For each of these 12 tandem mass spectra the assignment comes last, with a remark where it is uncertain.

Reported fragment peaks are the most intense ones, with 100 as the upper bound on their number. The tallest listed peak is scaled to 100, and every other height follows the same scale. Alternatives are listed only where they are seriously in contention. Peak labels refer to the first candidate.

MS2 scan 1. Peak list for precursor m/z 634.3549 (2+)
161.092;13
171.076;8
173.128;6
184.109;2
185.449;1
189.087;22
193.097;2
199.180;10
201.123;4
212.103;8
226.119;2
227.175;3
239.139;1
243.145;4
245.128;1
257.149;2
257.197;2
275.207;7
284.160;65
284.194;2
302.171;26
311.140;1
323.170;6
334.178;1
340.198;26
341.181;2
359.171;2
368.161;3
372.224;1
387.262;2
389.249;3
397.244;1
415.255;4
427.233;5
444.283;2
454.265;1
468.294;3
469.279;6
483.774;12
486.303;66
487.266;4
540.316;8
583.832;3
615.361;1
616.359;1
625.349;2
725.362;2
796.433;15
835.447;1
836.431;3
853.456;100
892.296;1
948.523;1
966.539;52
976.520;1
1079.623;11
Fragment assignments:
mz,ion
275.207,y2
389.249,y3
486.303,y4
796.433,y6
853.456,y7
427.233,y7(2+)
966.539,y8
483.774,y8(2+)
1079.623,y9
540.316,y9(2+)
583.832,y10(2+)
189.087,b2
302.171,b3
415.255,b4
257.197,y2-H2O
372.224,y3-NH3
468.294,y4-H2O
469.279,y4-NH3
836.431,y7-NH3
171.076,b2-H2O
284.160,b3-H2O
397.244,b4-H2O
454.265,b5-H2O
161.092,a2
387.262,a4
625.349,precursor-H2O(2+)
173.128,internal-SL-CO
184.109,internal-PN-CO
199.180,internal-LL-CO
201.123,internal-SL
212.103,internal-PN
227.175,internal-LL
243.145,internal-NK
245.128,internal-FP
284.194,internal-LLG
311.140,internal-YF
334.178,internal-LGY
340.198,internal-PNK
359.171,internal-FPN
368.161,internal-GYF
487.266,internal-FPNK
Peptide call: TSLLGYFPNKK
Confidence: near certain, 99%
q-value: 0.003 | From protein: DNA repair protein RAD50 (RAD50, Q92878) | Residues: 564-574 | Organism: Homo sapiens | Cleavage: one end was not made by the enzyme

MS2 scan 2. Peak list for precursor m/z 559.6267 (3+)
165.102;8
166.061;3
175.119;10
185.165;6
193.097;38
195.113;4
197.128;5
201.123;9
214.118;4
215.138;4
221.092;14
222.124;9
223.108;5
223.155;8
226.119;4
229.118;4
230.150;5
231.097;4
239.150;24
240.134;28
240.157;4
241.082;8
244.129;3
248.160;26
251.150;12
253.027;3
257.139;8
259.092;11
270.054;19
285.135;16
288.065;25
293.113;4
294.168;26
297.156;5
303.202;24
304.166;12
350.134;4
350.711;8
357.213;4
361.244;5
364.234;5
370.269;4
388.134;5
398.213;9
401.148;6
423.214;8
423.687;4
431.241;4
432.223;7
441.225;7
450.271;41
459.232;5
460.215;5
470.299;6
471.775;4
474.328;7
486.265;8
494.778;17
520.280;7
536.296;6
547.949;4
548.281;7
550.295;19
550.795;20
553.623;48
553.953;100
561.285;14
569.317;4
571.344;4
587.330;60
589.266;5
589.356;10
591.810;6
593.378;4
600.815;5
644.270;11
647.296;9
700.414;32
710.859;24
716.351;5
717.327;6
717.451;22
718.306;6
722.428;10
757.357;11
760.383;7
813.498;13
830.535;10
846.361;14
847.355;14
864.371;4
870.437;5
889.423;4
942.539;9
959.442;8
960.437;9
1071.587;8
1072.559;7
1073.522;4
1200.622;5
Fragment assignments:
mz,ion
303.202,y2
450.271,y3
587.330,y4
294.168,y4(2+)
700.414,y5
350.711,y5(2+)
813.498,y6
942.539,y7
471.775,y7(2+)
1071.587,y8
536.296,y8(2+)
1200.622,y9
600.815,y9(2+)
710.859,y11(2+)
864.371,b7
569.317,y4-H2O
591.810,y9-H2O(2+)
239.150,b2-H2O
240.134,b2-NH3
297.156,b3-NH3
459.232,b4-H2O
460.215,b4-NH3
589.266,b5-NH3
718.306,b6-NH3
846.361,b7-H2O
423.687,b7-H2O(2+)
959.442,b8-H2O
960.437,b8-NH3
1073.522,b9-NH3
553.623,precursor-H2O(3+)
553.953,precursor-NH3(3+)
193.097,internal-GY-CO
221.092,internal-GY
223.155,internal-IH-CO
231.097,internal-EE-CO
241.082,internal-EE-H2O
251.150,internal-IH
257.139,internal-HF-CO
259.092,internal-EE
285.135,internal-HF
293.113,internal-YE
304.166,internal-FK[Formyl]
350.134,internal-GYE
364.234,internal-IIH
388.134,internal-EEE
441.225,internal-HFK[Formyl]
Peptide call: QKGYEEEIIHFK[Formyl]K
Confidence: very likely, 90%
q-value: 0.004 | From protein: DNA repair protein RAD50 (RAD50, Q92878) | Residues: 1078-1090 | Organism: Homo sapiens

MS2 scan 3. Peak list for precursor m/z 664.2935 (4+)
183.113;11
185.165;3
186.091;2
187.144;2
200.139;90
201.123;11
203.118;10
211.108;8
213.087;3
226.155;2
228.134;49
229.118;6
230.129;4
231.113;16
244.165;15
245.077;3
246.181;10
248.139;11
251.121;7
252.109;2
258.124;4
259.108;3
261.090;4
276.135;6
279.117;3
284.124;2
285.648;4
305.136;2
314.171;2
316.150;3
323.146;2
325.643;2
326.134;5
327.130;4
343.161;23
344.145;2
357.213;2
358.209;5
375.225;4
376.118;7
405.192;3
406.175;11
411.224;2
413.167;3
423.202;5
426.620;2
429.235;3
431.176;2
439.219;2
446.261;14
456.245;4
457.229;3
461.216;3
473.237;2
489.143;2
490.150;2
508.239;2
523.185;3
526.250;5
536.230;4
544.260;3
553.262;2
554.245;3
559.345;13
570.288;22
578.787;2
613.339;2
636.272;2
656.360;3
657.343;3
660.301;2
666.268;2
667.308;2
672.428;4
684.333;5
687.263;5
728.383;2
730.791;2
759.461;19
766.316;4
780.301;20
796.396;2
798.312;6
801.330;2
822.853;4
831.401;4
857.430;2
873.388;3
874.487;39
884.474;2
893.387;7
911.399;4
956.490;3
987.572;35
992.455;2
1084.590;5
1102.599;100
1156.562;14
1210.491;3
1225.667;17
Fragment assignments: nothing assigned
Peptide call: no peptide assigned

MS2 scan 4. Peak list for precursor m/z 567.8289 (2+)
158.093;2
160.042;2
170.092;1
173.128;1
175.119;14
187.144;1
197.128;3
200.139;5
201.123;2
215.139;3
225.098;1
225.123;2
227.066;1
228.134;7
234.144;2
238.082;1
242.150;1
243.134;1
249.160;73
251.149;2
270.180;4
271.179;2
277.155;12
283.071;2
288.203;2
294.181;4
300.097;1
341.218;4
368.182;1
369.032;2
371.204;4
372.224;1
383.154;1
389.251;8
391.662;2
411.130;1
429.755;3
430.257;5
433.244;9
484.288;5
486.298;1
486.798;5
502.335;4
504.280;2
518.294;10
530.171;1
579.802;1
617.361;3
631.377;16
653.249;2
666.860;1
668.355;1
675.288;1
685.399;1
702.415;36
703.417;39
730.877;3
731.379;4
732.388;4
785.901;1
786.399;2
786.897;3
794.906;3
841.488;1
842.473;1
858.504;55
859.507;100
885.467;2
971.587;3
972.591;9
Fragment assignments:
mz,ion
175.119,y1
288.203,y2
389.251,y3
518.294,y4
631.377,y5
702.415,y6
858.504,y7
429.755,y7(2+)
971.587,y8
486.298,y8(2+)
277.155,b2
433.244,b3
504.280,b4
617.361,b5
158.093,y1-NH3
271.179,y2-NH3
372.224,y3-NH3
249.160,a2
187.144,internal-TL-CO
197.128,internal-TL-H2O
200.139,internal-K[Formyl]A-CO
215.139,internal-TL
225.123,internal-LE-H2O
228.134,internal-K[Formyl]A
243.134,internal-LE
270.180,internal-IK[Formyl]
341.218,internal-IK[Formyl]A
Peptide call: YIK[Formyl]ALETLR
Confidence: very likely, 90%
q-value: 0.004 | From protein: DNA repair protein RAD50 (RAD50, Q92878) | Residues: 185-193 | Organism: Homo sapiens

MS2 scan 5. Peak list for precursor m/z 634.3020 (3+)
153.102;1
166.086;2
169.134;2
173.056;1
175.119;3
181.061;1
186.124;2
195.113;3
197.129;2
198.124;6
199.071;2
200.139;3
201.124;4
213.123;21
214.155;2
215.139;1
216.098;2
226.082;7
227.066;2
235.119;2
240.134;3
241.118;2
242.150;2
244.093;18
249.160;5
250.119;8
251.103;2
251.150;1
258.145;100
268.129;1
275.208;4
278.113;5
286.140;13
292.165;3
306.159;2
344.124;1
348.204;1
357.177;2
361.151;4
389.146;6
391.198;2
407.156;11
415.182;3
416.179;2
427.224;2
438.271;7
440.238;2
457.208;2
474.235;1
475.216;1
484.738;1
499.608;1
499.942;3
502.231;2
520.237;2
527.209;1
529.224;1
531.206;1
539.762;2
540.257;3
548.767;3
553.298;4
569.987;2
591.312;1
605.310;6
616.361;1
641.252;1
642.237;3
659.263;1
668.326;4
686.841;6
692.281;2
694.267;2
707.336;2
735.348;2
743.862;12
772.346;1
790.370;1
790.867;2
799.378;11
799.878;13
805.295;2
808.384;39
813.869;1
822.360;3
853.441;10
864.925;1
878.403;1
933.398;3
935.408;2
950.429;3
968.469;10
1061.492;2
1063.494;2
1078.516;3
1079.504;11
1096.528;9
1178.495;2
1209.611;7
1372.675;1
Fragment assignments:
mz,ion
275.208,y2
438.271,y3
553.298,y4
668.326,y5
853.441,y7
427.224,y7(2+)
968.469,y8
484.738,y8(2+)
1096.528,y9
548.767,y9(2+)
1209.611,y10
605.310,y10(2+)
1372.675,y11
686.841,y11(2+)
743.862,y12(2+)
808.384,y13(2+)
864.925,y14(2+)
173.056,b1
286.140,b2
415.182,b3
529.224,b4
1078.516,y9-H2O
1079.504,y9-NH3
539.762,y9-H2O(2+)
540.257,y9-NH3(2+)
735.348,y12-NH3(2+)
799.378,y13-H2O(2+)
799.878,y13-NH3(2+)
268.129,b2-H2O
258.145,a2
186.124,internal-GK
214.155,internal-IQ-CO
216.098,internal-EN-CO
226.082,internal-EN-H2O
242.150,internal-IQ
244.093,internal-EN
250.119,internal-NY-CO
278.113,internal-NY
292.165,internal-YK
357.177,internal-IEN
389.146,internal-ENY-H2O
391.198,internal-NYI
407.156,internal-ENY
416.179,internal-DGKD
520.237,internal-IENY
Peptide call: [Carbamidomethyl]-DIENYIQDGKDDYKK
Confidence: likely, 70%
Not ruled out: D[Carbamidomethyl]IENYIQDGKDDYKK, long shot, 20%
From protein: DNA repair protein RAD50 (RAD50, Q92878) | Residues: 960-974 | Organism: Homo sapiens

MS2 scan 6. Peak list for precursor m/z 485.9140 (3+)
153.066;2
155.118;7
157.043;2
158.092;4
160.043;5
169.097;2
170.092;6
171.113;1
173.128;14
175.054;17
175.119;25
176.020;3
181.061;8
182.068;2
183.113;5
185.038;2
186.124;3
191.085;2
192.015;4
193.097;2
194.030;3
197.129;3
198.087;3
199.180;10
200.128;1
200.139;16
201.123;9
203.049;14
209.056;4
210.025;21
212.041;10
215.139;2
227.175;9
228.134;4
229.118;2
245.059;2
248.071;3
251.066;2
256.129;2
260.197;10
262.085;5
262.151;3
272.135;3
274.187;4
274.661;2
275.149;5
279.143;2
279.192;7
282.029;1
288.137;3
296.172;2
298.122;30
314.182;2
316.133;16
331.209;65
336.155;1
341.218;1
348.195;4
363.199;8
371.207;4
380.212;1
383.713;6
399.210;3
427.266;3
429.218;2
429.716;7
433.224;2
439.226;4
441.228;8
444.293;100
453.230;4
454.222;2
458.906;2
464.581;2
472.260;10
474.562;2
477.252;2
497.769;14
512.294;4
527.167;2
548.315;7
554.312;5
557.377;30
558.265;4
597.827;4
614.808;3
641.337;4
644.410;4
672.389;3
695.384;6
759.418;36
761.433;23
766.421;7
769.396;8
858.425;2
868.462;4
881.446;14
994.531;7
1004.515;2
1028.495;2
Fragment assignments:
mz,ion
175.119,y1
363.199,y3
548.315,y4
274.661,y4(2+)
695.384,y5
348.195,y5(2+)
766.421,y6
383.713,y6(2+)
881.446,y7
441.228,y7(2+)
994.531,y8
497.769,y8(2+)
554.312,y9(2+)
597.827,y10(2+)
262.085,b2
158.092,y1-NH3
198.087,b2-CH4SO
245.059,b2-NH3
464.581,precursor-CH4SO(3+)
Peptide call: NM[Oxidation]SIIDAFK[Carbamidomethyl]STR
Confidence: very likely, 90%
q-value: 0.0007 | From protein: Double-strand break repair protein MRE11 (MRE11, P49959) | Residues: 617-628 | Organism: Homo sapiens

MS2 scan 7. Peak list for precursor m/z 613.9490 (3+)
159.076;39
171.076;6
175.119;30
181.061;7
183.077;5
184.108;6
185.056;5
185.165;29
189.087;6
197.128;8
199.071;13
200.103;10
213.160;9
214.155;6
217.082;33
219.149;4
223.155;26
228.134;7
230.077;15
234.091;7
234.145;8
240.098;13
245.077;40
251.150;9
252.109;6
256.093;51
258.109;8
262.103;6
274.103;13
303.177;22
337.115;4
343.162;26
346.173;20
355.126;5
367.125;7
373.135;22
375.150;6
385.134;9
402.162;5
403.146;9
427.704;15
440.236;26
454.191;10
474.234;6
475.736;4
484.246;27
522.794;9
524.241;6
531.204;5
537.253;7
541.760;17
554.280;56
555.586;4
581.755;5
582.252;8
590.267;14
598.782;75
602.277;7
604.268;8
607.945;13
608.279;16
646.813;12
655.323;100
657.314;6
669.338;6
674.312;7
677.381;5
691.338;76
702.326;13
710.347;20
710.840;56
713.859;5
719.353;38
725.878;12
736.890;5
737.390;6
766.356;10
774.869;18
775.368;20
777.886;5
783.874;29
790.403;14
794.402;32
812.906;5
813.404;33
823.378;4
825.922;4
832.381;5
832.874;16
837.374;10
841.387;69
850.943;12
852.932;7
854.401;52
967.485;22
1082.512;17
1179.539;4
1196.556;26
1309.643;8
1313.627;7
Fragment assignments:
mz,ion
175.119,y1
303.177,y2
440.236,y3
554.280,y4
691.338,y5
346.173,y5(2+)
854.401,y6
427.704,y6(2+)
967.485,y7
484.246,y7(2+)
1082.512,y8
541.760,y8(2+)
1196.556,y9
598.782,y9(2+)
1309.643,y10
655.323,y10(2+)
719.353,y11(2+)
783.874,y12(2+)
841.387,y13(2+)
159.076,b2
274.103,b3
403.146,b4
531.204,b5
537.253,y4-NH3
674.312,y5-NH3
837.374,y6-NH3
475.736,y7-NH3(2+)
1179.539,y9-NH3
590.267,y9-NH3(2+)
646.813,y10-NH3(2+)
710.347,y11-H2O(2+)
710.840,y11-NH3(2+)
774.869,y12-H2O(2+)
775.368,y12-NH3(2+)
832.381,y13-H2O(2+)
832.874,y13-NH3(2+)
256.093,b3-H2O
385.134,b4-H2O
375.150,a4
607.945,precursor-H2O(3+)
608.279,precursor-NH3(3+)
189.087,internal-TD-CO
199.071,internal-TD-H2O
217.082,internal-TD
228.134,internal-LN
230.077,internal-ND
240.098,internal-EQ-H2O
245.077,internal-DE
252.109,internal-HN
258.109,internal-EQ
343.162,internal-LND
355.126,internal-DEQ-H2O
373.135,internal-DEQ
Peptide call: GTDEQLNDLYHNHQR
Confidence: near certain, 99%
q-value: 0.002 | From protein: DNA repair protein RAD50 (RAD50, Q92878) | Residues: 299-313 | Organism: Homo sapiens | Cleavage: one end was not made by the enzyme

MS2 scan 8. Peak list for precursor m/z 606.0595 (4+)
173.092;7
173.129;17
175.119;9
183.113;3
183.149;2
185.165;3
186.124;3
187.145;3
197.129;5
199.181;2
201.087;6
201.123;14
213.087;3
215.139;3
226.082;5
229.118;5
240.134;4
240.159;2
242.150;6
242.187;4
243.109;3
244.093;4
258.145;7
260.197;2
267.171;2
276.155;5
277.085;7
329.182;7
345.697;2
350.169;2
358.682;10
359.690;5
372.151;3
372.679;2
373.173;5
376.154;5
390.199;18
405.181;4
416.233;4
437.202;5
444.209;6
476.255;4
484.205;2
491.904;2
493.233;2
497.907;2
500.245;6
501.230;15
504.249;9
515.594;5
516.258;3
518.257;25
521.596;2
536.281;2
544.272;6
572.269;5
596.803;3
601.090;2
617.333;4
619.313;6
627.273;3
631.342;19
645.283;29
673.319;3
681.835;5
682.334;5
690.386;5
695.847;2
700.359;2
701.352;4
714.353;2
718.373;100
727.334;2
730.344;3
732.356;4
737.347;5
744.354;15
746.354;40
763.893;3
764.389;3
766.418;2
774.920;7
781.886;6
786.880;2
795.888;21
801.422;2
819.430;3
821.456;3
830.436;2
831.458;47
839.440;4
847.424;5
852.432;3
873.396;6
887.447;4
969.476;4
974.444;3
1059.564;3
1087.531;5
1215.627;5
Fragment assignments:
mz,ion
276.155,y2
390.199,y3
518.257,y4
631.342,y5
718.373,y6
359.690,y6(2+)
831.458,y7
416.233,y7(2+)
1059.564,y9
774.920,y13(2+)
839.440,y14(2+)
201.087,b2
329.182,b3
444.209,b4
645.283,b6
744.354,b7
372.679,b7(2+)
873.396,b8
437.202,b8(2+)
974.444,b9
1087.531,b10
544.272,b10(2+)
1215.627,b11
681.835,b12(2+)
746.354,b13(2+)
497.907,b13(3+)
795.888,b14(2+)
852.432,b15(2+)
258.145,y2-H2O
373.173,y3-NH3
500.245,y4-H2O
501.230,y4-NH3
700.359,y6-H2O
701.352,y6-NH3
830.436,y14-H2O(2+)
627.273,b6-H2O
727.334,b7-NH3
673.319,b12-NH3(2+)
737.347,b13-H2O(2+)
786.880,b14-H2O(2+)
173.092,a2
173.129,internal-IS-CO
183.113,internal-IS-H2O
187.145,internal-TL-CO
197.129,internal-TL-H2O
201.123,internal-IS
215.139,internal-TL
226.082,internal-NE-H2O
229.118,internal-VE
242.150,internal-LQ
242.187,internal-LK
243.109,internal-QN
244.093,internal-NE
277.085,internal-M[Oxidation]E
372.151,internal-QNE
376.154,internal-M[Oxidation]EV
405.181,internal-KM[Oxidation]E
504.249,internal-KM[Oxidation]EV
682.334,b12(2+) iso1
Peptide call: AEKN[Deamidated]SNVETLKM[Oxidation]EVISLQNEK
Confidence: very likely, 90%
Not ruled out: AEKNSN[Deamidated]VETLKM[Oxidation]EVISLQNEK, long shot, 10%
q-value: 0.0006 | From protein: DNA repair protein RAD50 (RAD50, Q92878) | Residues: 491-511 | Organism: Homo sapiens

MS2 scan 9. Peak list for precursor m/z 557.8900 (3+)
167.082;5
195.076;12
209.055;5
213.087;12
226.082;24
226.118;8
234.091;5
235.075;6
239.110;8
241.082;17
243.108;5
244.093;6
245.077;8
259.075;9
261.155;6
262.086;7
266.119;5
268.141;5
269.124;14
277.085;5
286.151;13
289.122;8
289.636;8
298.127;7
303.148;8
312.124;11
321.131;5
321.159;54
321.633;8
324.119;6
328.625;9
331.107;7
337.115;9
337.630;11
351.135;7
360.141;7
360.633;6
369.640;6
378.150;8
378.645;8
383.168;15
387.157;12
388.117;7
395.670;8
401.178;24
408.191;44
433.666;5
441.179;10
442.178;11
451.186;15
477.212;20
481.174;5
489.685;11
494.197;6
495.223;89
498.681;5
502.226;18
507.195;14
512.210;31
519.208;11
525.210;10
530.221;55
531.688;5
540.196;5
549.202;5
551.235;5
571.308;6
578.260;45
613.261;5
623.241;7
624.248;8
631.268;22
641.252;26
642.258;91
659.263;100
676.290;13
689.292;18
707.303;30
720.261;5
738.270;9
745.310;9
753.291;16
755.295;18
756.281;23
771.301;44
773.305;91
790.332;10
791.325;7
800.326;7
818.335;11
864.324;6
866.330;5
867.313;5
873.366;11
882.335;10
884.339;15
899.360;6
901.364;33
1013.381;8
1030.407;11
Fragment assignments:
mz,ion
321.159,y2
408.191,y3
495.223,y4
642.258,y5
321.633,y5(2+)
771.301,y6
899.360,y7
286.151,b2
401.178,b3
530.221,b4
659.263,b5
773.305,b6
387.157,b6(2+)
901.364,b7
451.186,b7(2+)
1030.407,b8
303.148,y2-H2O
477.212,y4-H2O
239.110,y4-H2O(2+)
578.260,y5-CH4SO
624.248,y5-H2O
289.636,y5-CH4SO(2+)
707.303,y6-CH4SO
753.291,y6-H2O
882.335,y7-NH3
441.179,y7-H2O(2+)
268.141,b2-H2O
269.124,b2-NH3
383.168,b3-H2O
512.210,b4-H2O
641.252,b5-H2O
321.131,b5-H2O(2+)
755.295,b6-H2O
756.281,b6-NH3
378.150,b6-H2O(2+)
378.645,b6-NH3(2+)
884.339,b7-NH3
442.178,b7-H2O(2+)
1013.381,b8-NH3
502.226,a4
631.268,a5
745.310,a6
873.366,a7
226.082,internal-EN-H2O
234.091,internal-SC[Propionamide]-CO
235.075,internal-M[Oxidation]S
243.108,internal-NQ
244.093,internal-EN
245.077,internal-DE
259.075,internal-EM[Oxidation]-H2O
262.086,internal-SC[Propionamide]
277.085,internal-EM[Oxidation]
Peptide call: ERDEENQEM[Oxidation]SSC[Propionamide]K
Confidence: likely, 75%
Not ruled out: something unlisted, long shot, 25%

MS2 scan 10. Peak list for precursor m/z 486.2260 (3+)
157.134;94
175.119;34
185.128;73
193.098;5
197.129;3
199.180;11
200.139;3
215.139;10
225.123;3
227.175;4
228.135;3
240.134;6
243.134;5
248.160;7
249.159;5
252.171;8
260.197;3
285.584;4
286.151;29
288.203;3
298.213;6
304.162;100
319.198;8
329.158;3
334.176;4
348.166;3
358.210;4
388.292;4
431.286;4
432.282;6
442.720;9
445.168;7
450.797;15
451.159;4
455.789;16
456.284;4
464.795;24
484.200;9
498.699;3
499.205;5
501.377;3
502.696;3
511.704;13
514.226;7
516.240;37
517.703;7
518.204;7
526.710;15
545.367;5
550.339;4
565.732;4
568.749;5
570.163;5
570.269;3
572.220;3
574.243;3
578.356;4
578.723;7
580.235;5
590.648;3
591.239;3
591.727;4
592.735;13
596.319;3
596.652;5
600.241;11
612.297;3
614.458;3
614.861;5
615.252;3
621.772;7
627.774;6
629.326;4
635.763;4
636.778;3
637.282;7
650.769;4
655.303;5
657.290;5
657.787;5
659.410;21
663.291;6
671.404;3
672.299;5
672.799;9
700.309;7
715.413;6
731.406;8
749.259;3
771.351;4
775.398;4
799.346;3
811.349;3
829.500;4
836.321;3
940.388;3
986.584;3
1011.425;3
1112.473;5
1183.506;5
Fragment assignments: nothing assigned
Peptide call: no confident match

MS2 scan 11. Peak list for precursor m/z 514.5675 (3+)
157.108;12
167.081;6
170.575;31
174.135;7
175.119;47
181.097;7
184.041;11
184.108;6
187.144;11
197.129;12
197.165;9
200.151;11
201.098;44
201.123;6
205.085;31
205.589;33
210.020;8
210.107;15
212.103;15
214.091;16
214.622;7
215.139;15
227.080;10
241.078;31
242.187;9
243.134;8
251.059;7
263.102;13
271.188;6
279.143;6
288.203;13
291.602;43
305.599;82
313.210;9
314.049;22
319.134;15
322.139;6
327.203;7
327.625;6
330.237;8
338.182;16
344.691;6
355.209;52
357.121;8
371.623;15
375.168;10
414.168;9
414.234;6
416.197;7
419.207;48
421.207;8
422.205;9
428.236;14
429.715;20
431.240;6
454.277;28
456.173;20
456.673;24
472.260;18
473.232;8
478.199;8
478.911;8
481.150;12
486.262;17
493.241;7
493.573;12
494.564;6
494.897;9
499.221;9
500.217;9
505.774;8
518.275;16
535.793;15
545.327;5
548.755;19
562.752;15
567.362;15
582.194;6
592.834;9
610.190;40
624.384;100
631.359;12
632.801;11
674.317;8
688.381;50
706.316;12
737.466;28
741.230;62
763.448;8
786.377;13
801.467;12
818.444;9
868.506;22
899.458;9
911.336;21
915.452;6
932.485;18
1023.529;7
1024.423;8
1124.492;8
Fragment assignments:
mz,ion
175.119,y1
419.207,y3
210.107,y3(2+)
518.275,y4
631.359,y5
688.381,y6
344.691,y6(2+)
801.467,y7
313.210,b2
157.108,b2(2+)
481.150,b3
241.078,b3(2+)
610.190,b4
305.599,b4(2+)
741.230,b5
911.336,b7
456.173,b7(2+)
1024.423,b8
355.209,y3-CH4SO
454.277,y4-CH4SO
567.362,y5-CH4SO
624.384,y6-CH4SO
737.466,y7-CH4SO
868.506,y8-CH4SO
582.194,a4
Peptide call: RRDEMLGLVPM[Oxidation]R plus an iron(III) ion in place of three protons (+52.911 Da), site not determined
Confidence: likely, 75%
Not ruled out: RRDEMLGLVP[Oxidation]MR plus an iron(III) ion in place of three protons (+52.911 Da), site not determined, long shot, 10%
From protein: DNA repair protein RAD50 (RAD50, Q92878) | Residues: 725-736 | Organism: Homo sapiens

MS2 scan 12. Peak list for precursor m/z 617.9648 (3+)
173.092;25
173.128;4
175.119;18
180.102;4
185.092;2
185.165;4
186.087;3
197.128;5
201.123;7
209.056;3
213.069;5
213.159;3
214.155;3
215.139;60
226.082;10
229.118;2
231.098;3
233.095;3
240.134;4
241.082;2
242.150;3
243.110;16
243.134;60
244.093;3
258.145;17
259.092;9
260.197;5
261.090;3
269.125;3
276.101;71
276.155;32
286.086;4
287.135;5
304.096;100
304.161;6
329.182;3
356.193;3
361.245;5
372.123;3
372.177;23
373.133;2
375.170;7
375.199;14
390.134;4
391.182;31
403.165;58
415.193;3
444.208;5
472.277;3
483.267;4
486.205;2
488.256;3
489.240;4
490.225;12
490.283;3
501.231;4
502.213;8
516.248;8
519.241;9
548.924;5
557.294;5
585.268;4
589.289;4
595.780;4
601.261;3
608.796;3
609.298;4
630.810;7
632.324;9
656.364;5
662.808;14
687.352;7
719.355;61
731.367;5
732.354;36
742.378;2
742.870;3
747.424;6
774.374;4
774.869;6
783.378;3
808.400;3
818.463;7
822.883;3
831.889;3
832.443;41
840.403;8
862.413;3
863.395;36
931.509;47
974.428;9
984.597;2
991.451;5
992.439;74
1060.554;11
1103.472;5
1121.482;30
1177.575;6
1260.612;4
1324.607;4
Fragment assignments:
mz,ion
260.197,y2
361.245,y3
490.283,y4
747.424,y6
818.463,y7
483.267,y8(2+)
1177.575,y10
589.289,y10(2+)
1324.607,y11
662.808,y11(2+)
719.355,y12(2+)
783.378,y13(2+)
840.403,y14(2+)
173.092,b2
287.135,b3
415.193,b4
472.277,y4-H2O
1260.612,y11-CH4SO
630.810,y11-CH4SO(2+)
687.352,y12-CH4SO(2+)
774.374,y13-H2O(2+)
774.869,y13-NH3(2+)
808.400,y14-CH4SO(2+)
831.889,y14-NH3(2+)
269.125,b3-H2O
Peptide call: TANQLM[Oxidation]N[Ammonia-loss]DFAEKETLK
Confidence: toss-up, 40%
Not ruled out: something unlisted, toss-up, 60%

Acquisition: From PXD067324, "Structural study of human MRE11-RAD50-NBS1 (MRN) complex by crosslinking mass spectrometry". The material is from Homo sapiens. Proteins were subjected to digestion with trypsin. Acquisition instrument: Orbitrap Exploris 480. Fragment m/z values are singly charged equivalents where a charge could be assigned, and as recorded otherwise.